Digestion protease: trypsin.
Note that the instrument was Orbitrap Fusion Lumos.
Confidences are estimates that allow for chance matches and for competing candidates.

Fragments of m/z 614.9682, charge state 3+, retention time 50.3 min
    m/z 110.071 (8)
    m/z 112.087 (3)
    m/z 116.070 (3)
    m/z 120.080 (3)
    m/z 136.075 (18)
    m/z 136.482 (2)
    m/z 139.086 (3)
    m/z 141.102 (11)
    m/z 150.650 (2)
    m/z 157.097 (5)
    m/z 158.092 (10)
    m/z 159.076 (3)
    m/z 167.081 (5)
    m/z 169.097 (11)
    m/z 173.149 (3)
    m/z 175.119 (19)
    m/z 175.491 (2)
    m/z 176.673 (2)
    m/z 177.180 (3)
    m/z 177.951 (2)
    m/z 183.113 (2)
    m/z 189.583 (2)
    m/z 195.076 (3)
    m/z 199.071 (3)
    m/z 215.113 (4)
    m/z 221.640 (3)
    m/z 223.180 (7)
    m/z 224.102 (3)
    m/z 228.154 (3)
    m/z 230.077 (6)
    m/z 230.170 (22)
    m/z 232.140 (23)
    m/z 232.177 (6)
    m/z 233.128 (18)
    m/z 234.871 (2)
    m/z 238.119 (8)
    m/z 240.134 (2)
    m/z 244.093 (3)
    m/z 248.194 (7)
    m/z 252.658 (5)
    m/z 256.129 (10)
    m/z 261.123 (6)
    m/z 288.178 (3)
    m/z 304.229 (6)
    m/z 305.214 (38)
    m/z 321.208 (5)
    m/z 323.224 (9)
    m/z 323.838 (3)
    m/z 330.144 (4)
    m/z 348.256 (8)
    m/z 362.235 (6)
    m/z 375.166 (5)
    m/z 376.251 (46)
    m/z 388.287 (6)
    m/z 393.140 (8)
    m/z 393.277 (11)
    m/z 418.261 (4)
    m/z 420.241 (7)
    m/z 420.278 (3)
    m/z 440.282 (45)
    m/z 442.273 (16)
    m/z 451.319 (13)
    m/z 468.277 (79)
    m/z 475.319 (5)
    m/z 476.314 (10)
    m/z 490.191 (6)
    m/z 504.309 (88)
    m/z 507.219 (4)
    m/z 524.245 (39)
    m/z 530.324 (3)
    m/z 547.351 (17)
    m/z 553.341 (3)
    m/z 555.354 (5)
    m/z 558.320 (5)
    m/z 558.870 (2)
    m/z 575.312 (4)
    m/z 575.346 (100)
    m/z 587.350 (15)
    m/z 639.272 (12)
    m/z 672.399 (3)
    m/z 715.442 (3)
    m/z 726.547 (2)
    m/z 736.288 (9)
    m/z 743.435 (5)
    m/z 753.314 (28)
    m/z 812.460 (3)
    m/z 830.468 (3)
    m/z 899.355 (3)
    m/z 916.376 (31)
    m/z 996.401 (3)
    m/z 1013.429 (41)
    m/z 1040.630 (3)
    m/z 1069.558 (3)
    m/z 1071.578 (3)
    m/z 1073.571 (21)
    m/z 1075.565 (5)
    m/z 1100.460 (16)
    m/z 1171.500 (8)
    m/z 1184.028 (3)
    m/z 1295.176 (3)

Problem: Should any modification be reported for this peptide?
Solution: Yes, the peptide is modified: a TMTpro tag on the N-terminus.

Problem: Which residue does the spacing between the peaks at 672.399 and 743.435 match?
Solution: The observed gap, 71.036, agrees with the residue mass of alanine (A), 71.037.

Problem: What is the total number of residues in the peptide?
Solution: Residue count: 14.

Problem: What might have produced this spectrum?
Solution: [TMTpro]-AQAPASPYNDYEGR
Estimated confidence: confident

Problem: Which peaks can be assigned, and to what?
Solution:
* 112.087 = imm(R-NH3)
* 136.075 = imm(Y)
* 141.102 = internal AP-CO
* 158.092 = y1-NH3
* 159.076 = internal AS
* 169.097 = internal AP
* 175.119 = y1
* 215.113 = y2-NH3
* 230.077 = internal ND
* 232.140 = y2
* 233.128 = internal PY-CO
* 238.119 = internal PAS-H2O
* 240.134 = internal APA
* 256.129 = internal PAS
* 261.123 = internal PY
* 305.214 = cleaved tag
* 348.256 = a1
* 375.166 = internal PYN
* 376.251 = b1
* 393.140 = internal YND
* 476.314 = a2
* 490.191 = internal PYND
* 504.309 = b2
* 507.219 = y8++
* 524.245 = y4
* 547.351 = a3
* 558.320 = b3-NH3
* 575.346 = b3
* 639.272 = y5
* 672.399 = b4
* 715.442 = a5
* 736.288 = y6-NH3
* 743.435 = b5
* 753.314 = y6
* 812.460 = b6-H2O
* 830.468 = b6
* 899.355 = y7-NH3
* 916.376 = y7
* 996.401 = y8-NH3
* 1013.429 = y8
* 1100.460 = y9
* 1171.500 = y10

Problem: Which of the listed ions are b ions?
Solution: b1, b2, b3, b4, b5 and b6.